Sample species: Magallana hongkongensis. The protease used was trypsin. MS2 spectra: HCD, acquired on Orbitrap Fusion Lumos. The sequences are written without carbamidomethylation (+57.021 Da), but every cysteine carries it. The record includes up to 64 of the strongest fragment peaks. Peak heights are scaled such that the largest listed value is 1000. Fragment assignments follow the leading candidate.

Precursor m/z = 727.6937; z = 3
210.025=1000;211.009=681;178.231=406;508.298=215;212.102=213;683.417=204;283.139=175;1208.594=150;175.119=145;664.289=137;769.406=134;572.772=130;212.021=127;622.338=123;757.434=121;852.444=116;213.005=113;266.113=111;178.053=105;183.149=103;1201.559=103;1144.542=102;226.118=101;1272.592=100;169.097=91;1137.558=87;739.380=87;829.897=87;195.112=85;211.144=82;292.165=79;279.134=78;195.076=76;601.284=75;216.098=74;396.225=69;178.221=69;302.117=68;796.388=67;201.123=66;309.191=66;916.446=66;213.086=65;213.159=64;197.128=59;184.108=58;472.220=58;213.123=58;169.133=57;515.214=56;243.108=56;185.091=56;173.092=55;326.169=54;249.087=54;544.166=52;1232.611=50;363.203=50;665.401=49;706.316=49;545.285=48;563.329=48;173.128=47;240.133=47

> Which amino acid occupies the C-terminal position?
Arginine (R)

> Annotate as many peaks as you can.
175.119: y1 +R, 508.298: y4 +PVH, 622.338: y5 +N, 769.406: y6 +F, 916.446: y7 +M(+15.99), 1144.542: y9 +PM, 572.772: y9++, 1201.559: y10 +G, 601.284: y10++, 1272.592: y11 +A, 212.102: b2 +NP, 283.139: b3 +A, 396.225: b4 +I, 739.380: b7 +QNT, 796.388: b8 +G, 852.444: y7-CH4SO, 1137.558: y10-CH4SO, 1208.594: y11-CH4SO, 195.076: b2-NH3, 266.113: b3-NH3, 184.108: a2, 226.118: int AGP

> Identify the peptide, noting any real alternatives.
NPAIQNTGIAGPMM(+15.99)FNPVHR (0.90); alternatively NPAIQNTGIAGPM(+15.99)MFNPVHR (0.05)